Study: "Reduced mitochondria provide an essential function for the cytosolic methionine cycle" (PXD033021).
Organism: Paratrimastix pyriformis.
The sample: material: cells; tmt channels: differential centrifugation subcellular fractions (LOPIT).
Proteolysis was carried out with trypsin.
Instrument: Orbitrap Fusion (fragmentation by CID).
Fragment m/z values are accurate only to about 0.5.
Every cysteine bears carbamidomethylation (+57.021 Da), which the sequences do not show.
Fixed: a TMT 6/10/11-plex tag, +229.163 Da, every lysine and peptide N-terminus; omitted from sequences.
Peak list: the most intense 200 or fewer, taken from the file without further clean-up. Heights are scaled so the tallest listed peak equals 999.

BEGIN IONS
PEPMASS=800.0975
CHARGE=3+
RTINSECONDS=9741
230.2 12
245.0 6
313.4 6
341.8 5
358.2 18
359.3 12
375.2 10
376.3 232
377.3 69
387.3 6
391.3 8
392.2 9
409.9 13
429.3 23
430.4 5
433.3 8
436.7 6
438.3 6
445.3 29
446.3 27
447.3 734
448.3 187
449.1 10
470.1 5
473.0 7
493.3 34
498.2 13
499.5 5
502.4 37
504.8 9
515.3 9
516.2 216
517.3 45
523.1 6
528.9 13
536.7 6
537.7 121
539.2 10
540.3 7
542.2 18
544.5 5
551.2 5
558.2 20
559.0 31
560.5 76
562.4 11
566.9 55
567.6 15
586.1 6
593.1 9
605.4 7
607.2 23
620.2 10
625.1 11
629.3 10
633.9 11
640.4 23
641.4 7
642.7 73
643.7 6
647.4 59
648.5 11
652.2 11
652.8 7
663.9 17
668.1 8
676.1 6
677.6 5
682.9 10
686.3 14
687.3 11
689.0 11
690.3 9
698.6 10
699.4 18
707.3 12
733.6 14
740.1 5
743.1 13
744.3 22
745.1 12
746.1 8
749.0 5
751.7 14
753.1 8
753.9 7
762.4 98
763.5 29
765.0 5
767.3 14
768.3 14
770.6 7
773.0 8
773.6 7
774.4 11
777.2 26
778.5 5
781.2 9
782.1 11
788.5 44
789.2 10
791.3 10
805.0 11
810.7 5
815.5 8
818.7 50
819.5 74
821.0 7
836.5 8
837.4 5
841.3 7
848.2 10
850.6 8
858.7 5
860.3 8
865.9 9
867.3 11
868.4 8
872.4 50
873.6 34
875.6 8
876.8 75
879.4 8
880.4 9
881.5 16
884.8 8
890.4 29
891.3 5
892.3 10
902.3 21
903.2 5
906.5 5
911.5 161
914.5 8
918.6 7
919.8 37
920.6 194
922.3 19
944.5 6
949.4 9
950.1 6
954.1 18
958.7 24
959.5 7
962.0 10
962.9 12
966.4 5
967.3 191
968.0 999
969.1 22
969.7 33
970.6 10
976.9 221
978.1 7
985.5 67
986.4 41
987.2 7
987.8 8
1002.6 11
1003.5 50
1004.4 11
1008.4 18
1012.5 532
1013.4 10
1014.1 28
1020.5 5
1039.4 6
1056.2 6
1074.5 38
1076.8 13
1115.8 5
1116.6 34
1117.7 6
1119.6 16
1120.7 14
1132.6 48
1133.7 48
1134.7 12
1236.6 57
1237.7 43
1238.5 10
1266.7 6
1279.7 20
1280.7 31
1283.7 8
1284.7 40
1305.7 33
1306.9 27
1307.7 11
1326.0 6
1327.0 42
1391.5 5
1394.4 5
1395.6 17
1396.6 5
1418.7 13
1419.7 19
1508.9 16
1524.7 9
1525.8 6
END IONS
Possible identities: {"QSAPCVLFFDELDSIAK": 0.99}
Chemical formula: C103[13C]8H174N22[15N]2O32S
Theoretical neutral mass: 2397.2656 Da
Mass error: +2.1 ppm
Share of listed intensity explained: 40%
Bonds covered: 10 of 16
Protein's organism: Paratrimastix pyriformis
Neutral mass: 2397.271 Da
Order taken from the database: Q1-S2, P4-V6, D10-L12, S14-I15
Fragment assignments: 376.3 -> y1, 377.3 -> y1 13C, 429.3 -> y2-H2O, 430.4 -> y2-H2O 13C, 445.3 -> b2, 447.3 -> y2, 448.3 -> y2 13C, 516.2 -> b3, 517.3 -> b3 13C, 566.9 -> b8++, 640.4 -> b9++, 647.4 -> y4, 648.5 -> y4 13C, 762.4 -> y5, 763.5 -> y5 13C, 872.4 -> b6, 976.9 -> b15++, 985.5 -> b7, 986.4 -> b7 13C, 1012.5 -> b16++, 1132.6 -> b8, 1279.7 -> b9